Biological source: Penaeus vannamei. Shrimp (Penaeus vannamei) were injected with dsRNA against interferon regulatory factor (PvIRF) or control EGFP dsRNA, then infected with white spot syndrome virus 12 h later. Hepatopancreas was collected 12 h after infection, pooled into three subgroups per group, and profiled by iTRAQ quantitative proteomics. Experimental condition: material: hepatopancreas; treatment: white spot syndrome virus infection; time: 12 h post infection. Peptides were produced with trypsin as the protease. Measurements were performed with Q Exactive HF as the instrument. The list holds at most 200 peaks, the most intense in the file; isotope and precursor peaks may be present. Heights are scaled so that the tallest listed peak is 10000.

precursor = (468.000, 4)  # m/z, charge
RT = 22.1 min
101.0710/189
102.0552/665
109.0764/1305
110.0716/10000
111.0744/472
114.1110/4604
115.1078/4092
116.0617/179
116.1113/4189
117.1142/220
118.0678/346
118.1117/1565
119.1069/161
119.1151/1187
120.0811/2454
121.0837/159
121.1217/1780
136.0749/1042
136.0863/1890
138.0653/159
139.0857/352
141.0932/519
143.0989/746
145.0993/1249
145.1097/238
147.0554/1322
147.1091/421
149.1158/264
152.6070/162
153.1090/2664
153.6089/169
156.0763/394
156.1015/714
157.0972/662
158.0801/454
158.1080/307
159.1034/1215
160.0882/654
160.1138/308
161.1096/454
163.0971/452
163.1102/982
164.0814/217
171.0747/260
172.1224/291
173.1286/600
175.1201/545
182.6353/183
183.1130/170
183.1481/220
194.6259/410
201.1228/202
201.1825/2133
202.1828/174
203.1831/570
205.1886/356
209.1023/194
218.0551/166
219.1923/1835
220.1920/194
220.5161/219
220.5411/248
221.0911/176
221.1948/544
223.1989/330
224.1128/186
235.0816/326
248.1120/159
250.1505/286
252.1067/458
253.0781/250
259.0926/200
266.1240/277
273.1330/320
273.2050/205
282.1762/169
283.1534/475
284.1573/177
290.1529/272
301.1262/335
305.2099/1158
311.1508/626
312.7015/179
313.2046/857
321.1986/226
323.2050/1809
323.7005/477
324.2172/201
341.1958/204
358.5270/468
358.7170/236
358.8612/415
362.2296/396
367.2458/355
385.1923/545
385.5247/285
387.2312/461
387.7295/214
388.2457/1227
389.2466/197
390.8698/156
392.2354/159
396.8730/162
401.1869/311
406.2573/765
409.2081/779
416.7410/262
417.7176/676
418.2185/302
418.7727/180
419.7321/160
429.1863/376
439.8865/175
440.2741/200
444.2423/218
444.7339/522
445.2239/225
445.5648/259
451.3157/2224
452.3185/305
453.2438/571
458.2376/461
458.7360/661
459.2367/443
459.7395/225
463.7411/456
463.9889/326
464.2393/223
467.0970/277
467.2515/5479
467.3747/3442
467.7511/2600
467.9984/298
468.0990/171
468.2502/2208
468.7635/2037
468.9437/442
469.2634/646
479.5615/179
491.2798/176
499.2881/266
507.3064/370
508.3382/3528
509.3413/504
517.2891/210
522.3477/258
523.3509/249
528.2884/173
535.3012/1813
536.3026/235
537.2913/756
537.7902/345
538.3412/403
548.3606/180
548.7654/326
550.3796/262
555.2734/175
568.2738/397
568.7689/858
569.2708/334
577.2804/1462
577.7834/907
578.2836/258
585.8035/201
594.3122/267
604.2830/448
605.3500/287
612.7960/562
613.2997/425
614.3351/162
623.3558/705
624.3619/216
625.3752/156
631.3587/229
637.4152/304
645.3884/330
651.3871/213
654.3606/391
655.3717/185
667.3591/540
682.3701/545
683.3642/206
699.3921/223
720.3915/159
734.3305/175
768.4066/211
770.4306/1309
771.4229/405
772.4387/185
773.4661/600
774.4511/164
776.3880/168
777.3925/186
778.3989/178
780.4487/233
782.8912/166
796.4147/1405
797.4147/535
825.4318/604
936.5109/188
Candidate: (itraq8)-TEFNHYGAHGK(itraq8) - secure
Modified residues: an iTRAQ 8-plex tag on the N-terminus and an iTRAQ 8-plex tag on K11; Bonds covered: 10 of 10; Cleavage: one end was not made by the enzyme
Assigned peaks:
451.3157 y1
508.3382 y2
645.3884 y3
323.2050 y3++
358.7170 y4++
773.4661 y5
387.2312 y5++
936.5109 y6
537.2913 y7++
358.5270 y7+++
594.3122 y8++
445.5648 y9+++
406.2573 b1
535.3012 b2
682.3701 b3
796.4147 b4
548.7654 b6++
577.2804 b7++
612.7960 b8++
585.8035 y8-NH3++
517.2891 b2-H2O
458.2376 b5-H2O++
458.7360 b5-NH3++
568.2738 b7-H2O++
568.7689 b7-NH3++
604.2830 b8-NH3++
507.3064 a2
463.7411 p-NH3++++
467.9984 p++++
209.1023 int(AH)
221.0911 int(YG)
224.1128 int(NH-CO)
252.1067 int(NH)
266.1240 int(GAH)
273.1330 int(HY-CO)
301.1262 int(HY)
429.1863 int(HYGA)
102.0552 Imm-E
110.0716 Imm-H
136.0749 Imm-Y
305.2099 whole tag
114.1110 reporter
115.1078 reporter
116.1113 reporter
117.1142 reporter
118.1117 reporter
119.1069 reporter
119.1151 reporter
121.1217 reporter
111.0744 Imm-H 13C
358.8612 y7+++ 13C
387.7295 y5++ 13C
452.3185 y1 13C
459.2367 b5-NH3++ 13C
459.7395 b5-NH3++ 13C2
463.9889 p-NH3++++ 13C
464.2393 p-NH3++++ 13C2
509.3413 y2 13C
536.3026 b2 13C
537.7902 y7++ 13C
569.2708 b7-NH3++ 13C
577.7834 b7++ 13C
578.2836 b7++ 13C2
613.2997 b8++ 13C
797.4147 b4 13C